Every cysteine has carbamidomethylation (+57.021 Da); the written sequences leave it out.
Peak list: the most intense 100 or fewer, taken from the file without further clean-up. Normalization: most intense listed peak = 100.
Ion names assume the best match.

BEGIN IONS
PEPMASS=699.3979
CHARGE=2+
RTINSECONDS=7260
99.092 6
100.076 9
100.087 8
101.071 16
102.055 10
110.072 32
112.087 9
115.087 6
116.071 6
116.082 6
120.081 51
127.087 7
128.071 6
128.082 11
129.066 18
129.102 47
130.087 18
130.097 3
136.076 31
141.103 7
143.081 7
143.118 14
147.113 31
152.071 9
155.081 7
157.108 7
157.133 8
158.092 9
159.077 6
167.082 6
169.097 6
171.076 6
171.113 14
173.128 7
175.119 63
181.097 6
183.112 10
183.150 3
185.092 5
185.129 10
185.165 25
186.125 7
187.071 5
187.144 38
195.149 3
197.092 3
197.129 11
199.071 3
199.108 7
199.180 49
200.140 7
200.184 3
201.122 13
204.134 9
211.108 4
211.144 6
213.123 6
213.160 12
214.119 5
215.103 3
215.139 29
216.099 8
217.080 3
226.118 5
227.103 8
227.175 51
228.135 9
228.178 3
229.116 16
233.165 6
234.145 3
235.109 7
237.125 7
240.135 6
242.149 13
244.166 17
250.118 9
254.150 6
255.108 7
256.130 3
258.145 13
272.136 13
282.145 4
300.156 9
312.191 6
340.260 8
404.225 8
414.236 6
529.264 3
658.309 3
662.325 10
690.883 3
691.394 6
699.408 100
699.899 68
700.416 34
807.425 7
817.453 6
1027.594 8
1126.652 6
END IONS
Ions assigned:
y1 +R	175.119
y7	817.453
y9 +PL	1027.594
y10 +V	1126.652
b2 +RD	272.136
b7	807.425
b7++	404.225
y1-H2O	157.108
y1-NH3	158.092
b2-NH3	255.108
precursor-NH3++	690.883
imm(E)	102.055
imm(R-NH3)	112.087
imm(F)	120.081
Assignment: RDVPLPEVAFVR
Confidence in the match: high, 90%
Modified residues: none; Precursor mass error: -1.0 ppm; Backbone bonds with an ion: 5 of 11; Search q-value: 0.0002; Neutral mass: 1396.781 Da

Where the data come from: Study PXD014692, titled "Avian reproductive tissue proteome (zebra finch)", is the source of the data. The sample was prepared from Taeniopygia guttata. Sample conditions: run type: fraction series; extract: RIPA buffer protein extract, SDS-PAGE in-gel tryptic digest. The digest was prepared with trypsin. Fragmentation: HCD; instrument: Q Exactive.